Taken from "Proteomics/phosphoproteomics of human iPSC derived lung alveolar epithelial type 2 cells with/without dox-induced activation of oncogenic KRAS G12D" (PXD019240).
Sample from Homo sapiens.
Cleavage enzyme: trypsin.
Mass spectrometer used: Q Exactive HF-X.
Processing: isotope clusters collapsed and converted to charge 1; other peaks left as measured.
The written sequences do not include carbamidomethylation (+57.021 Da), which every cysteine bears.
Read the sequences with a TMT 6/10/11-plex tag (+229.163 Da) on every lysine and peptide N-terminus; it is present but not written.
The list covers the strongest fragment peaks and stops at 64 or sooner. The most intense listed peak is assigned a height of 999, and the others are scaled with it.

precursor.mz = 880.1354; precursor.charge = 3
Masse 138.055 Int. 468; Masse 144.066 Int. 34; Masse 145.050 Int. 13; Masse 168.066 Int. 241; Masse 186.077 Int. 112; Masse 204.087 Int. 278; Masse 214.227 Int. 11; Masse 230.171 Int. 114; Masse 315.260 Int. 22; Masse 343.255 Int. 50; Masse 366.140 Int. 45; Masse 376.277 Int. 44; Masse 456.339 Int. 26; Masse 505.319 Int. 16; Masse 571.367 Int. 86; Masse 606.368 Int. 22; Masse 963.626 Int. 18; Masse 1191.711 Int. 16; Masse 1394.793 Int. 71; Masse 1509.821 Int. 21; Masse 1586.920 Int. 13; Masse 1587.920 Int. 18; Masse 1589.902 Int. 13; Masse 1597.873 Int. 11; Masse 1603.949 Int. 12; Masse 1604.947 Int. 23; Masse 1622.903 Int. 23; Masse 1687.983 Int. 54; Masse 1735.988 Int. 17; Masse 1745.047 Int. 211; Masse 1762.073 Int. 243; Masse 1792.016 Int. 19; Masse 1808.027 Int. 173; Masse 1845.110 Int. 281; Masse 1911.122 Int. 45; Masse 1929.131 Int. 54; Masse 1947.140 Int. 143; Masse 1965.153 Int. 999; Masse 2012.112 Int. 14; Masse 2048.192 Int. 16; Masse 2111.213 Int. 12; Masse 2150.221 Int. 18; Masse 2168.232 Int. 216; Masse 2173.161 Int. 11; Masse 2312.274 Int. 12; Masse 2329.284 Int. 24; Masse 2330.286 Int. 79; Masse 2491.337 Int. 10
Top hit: LIDNN(HexNAc2Hex2Fuc1)KTEK (highly likely)
Mods: an N-glycan of composition HexNAc2Hex2Fuc1 on N5 | Calculated monoisotopic mass: 2637.3828 Da | Mass error: +0.6 ppm | Bond coverage: 7 of 8 | Source protein: Prosaposin (PSAP, P07602)
Assignments: y1 at 376.277, y2 at 505.319, y3 at 606.368, y4 at 963.626, y6 at 1191.711, b1 at 343.255, b2 at 456.339, b3 at 571.367, a1 at 315.260, HexNAc fragment at 138.055, HexNAc fragment at 144.066, HexNAc-2H2O at 168.066, HexNAc-H2O at 186.077, HexNAc at 204.087, HexHexNAc at 366.140, Y0 at 1762.073, Y1 at 1965.153, Y1+Fuc at 2111.213, Y2 at 2168.232, Y3 at 2330.286, intact tag at 230.171